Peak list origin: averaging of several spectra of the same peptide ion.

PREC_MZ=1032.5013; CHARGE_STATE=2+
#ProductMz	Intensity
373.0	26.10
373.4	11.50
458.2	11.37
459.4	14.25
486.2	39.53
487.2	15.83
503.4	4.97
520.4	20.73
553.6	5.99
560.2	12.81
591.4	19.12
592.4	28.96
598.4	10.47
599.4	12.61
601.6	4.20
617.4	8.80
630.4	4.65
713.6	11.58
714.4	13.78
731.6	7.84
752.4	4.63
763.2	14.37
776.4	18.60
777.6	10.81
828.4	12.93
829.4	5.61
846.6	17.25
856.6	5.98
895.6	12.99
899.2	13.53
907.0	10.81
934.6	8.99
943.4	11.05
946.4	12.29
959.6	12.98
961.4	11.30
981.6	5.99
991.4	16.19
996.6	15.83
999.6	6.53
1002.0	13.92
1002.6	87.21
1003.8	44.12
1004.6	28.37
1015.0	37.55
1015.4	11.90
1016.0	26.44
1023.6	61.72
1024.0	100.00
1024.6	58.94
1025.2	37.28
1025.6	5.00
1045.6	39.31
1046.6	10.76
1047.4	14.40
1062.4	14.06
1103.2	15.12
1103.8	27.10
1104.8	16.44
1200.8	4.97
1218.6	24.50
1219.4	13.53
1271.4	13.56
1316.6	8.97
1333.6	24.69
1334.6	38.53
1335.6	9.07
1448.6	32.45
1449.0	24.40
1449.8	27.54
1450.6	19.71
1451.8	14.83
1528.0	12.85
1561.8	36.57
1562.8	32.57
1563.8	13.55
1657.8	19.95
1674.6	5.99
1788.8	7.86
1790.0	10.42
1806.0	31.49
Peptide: QM(ox)NIIDDDTPEGQAFLLK
P(correct): 99%
Modified residues: oxidation on M2 | Molecular formula: C89H142N22O32S | Bonds covered: 11 of 17
Matched peaks: 1002.6 -> y9, 1023.6 -> parent-H2O++, 486.2 -> b4-NH3, 1561.8 -> y14, 1562.8 -> y14 M+1, 1448.6 -> y13, 1103.8 -> y10, 373.0 -> b3-NH3, 1333.6 -> y12, 1218.6 -> y11, 520.4 -> y4, 1657.8 -> y15-NH3, 591.4 -> y5, 776.4 -> y7, 846.6 -> b7, 1104.8 -> y10 M+1, 487.2 -> b4-NH3 M+1, 1062.4 -> b9, 714.4 -> b6-NH3, 1271.4 -> b11-NH3, 1219.4 -> y11 M+1, 828.4 -> b7-H2O, 599.4 -> b5-NH3, 373.4 -> y3, 961.4 -> b8, 943.4 -> b8-H2O, 777.6 -> y7 M+1, 598.4 -> b5-H2O, 1790.0 -> y16 M+1, 1316.6 -> y12-NH3, 1788.8 -> y16, 731.6 -> b6, 1674.6 -> b15-NH3, 1200.8 -> y11-H2O

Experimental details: Derived from Danio rerio. Fragmented using CID. Low-resolution MS/MS; allow 0.5 m/z on fragment masses.